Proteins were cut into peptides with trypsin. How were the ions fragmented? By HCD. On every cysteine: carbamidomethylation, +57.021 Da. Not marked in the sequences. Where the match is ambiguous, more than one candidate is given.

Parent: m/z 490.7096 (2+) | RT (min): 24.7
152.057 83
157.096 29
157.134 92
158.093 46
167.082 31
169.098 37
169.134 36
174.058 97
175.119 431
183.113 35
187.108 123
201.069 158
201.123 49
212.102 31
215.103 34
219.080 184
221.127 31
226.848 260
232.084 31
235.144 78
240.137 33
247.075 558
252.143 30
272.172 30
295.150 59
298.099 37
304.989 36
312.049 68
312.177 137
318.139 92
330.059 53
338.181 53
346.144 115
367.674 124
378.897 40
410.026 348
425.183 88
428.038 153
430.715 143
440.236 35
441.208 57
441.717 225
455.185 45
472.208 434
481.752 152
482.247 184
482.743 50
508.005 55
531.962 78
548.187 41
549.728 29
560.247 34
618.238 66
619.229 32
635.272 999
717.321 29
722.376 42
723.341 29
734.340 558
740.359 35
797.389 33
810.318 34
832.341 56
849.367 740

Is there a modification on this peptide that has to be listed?
No, none.

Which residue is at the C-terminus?
Arginine (R).

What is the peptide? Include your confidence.
MDVYCHR (0.99)

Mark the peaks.
175.119: y1, 312.177: y2, 472.208: y3, 635.272: y4, 318.139: y4 2+, 734.340: y5, 367.674: y5 2+, 849.367: y6, 425.183: y6 2+, 247.075: b2, 346.144: b3, 158.093: y1-NH3, 295.150: y2-NH3, 455.185: y3-NH3, 832.341: y6-NH3, 219.080: a2, 187.108: int(DV-CO), 215.103: int(DV), 298.099: int(CH)